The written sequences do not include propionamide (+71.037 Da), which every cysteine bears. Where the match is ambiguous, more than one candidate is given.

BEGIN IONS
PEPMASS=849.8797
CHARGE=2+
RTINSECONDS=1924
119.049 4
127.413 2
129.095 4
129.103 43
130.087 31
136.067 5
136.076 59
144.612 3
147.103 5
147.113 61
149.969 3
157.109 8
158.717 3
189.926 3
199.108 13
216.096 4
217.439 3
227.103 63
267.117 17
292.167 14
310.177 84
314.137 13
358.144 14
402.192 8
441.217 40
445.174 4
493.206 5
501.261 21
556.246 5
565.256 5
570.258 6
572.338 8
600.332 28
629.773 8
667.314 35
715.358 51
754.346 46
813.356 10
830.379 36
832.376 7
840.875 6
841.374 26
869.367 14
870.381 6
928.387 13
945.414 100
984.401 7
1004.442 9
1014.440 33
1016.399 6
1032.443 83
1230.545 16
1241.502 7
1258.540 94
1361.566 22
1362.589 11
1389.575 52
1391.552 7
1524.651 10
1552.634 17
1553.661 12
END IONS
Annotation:
- 147.113: y1 +K
- 310.177: y2 +Y
- 441.217: y3 +M
- 570.258: y4 +E
- 667.314: y5 +P
- 754.346: y6 +S
- 869.367: y7 +D
- 984.401: y8 +D
- 402.192: b3 +RNM
- 501.261: b4 +V
- 600.332: b5 +V
- 715.358: b6 +D
- 830.379: b7 +D
- 945.414: b8 +D
- 1032.443: b9 +S
- 565.256: b10++ +P
- 1258.540: b11 +E
- 629.773: b11++
- 1389.575: b12 +M
- 1552.634: b13 +Y
- 129.103: y1-H2O
- 130.087: y1-NH3
- 292.167: y2-H2O
- 813.356: b7-NH3
- 928.387: b8-NH3
- 1014.440: b9-H2O
- 556.246: b10-H2O++
- 1241.502: b11-NH3
- 572.338: a5
- 1004.442: a9
- 1230.545: a11
- 1524.651: a13
- 840.875: prec-H2O++
- 199.108: PE-CO internal
- 227.103: PE internal
- 314.137: SPE internal
- 358.144: PEM internal
- 445.174: SPEM internal
- 136.076: imm Y
Sequence: RNMVVDDDSPEMYK
Confidence in the match: 99%
PTMs: none
Molecular formula: C70H111N19O26S2
Monoisotopic mass: 1697.7389 Da
Matched intensity: 87%
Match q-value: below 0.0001
Observed mass: 1697.745 Da
Stretches of unproven order: R1-M3

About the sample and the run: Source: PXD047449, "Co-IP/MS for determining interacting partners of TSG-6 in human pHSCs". Organism of origin: Homo sapiens. Conditions of this sample: material: primary hepatic stellate cells; treatment: vehicle (PBS); time: 1 h; extract: anti-His tag co-immunoprecipitation. The protein sample was treated with trypsin for digestion. Fragmentation: HCD; instrument: Orbitrap Fusion.